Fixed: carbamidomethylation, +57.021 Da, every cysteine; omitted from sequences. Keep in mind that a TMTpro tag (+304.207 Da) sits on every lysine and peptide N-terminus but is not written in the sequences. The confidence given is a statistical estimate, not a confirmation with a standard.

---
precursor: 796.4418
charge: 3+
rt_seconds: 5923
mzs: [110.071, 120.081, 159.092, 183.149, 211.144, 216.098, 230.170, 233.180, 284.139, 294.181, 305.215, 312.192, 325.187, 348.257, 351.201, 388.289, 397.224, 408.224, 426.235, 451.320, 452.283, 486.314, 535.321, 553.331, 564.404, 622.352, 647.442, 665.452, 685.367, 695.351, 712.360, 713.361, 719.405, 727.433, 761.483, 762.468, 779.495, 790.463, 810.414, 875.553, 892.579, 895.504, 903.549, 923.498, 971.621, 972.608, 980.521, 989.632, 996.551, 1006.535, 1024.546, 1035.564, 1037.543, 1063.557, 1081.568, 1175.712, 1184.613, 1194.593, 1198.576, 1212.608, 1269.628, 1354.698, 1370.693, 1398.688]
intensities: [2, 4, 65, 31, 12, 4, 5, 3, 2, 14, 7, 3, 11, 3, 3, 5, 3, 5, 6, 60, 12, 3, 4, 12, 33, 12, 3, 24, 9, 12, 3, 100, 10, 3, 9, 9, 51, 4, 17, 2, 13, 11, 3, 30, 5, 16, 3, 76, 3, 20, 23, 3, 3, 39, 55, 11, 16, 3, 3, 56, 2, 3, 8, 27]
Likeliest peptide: FTCPLTGMWPINTLK
Confidence in the match: 99%
Modifications: only the fixed ones
Formula: C98[13C]14H177N21[15N]4O27S2
Matched intensity: 92%
Bond coverage: 14 of 14
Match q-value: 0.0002
Source protein: Beta-2-glycoprotein 1 (Apoh, A6HK92)
Precursor neutral mass: 2386.304 Da
Order not shown by the fragments: none
Peak labels: 713.36 = b3; 989.63 = y6; 159.09 = imm(W); 451.32 = y1; 1212.61 = b8; 1081.57 = b7; 779.50 = y4; 1063.56 = b7-18; 564.40 = y2; 183.15 = int. PL-28; 923.50 = b5; 1398.69 = b9; 665.45 = y3; 1024.55 = b6; 1006.54 = b6-18; 810.41 = b4; 1184.61 = a8; 972.61 = y6-17; 294.18 = int. PLT-18; 892.58 = y5; 553.33 = b2; 211.14 = int. PL; 695.35 = b3-18; 452.28 = b1; 895.50 = a5; 1175.71 = y7; 325.19 = int. PIN; 762.47 = y4-17; 685.37 = a3; 761.48 = y4-18; 1370.69 = a9; 305.22 = cleaved tag; 426.24 = int. PINT; 971.62 = y6-18; 120.08 = imm(F); 535.32 = b2-18; 216.10 = int. NT; 397.22 = int. WPI; 647.44 = y3-18; 1194.59 = b8-18; 312.19 = int. PLT; 996.55 = a6; 486.31 = y6-18^2; 875.55 = y5-17; 284.14 = int. WP

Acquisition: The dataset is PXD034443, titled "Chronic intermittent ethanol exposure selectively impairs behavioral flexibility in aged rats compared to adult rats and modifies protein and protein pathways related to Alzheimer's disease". The biological material was derived from Rattus norvegicus. The sample: material: hippocampus; time: aged (70 weeks old at start); tmt mix: ethanol gavage and water gavage rats; fraction: 4. Digestion enzyme: trypsin. Tandem mass spectra were obtained on Q Exactive HF.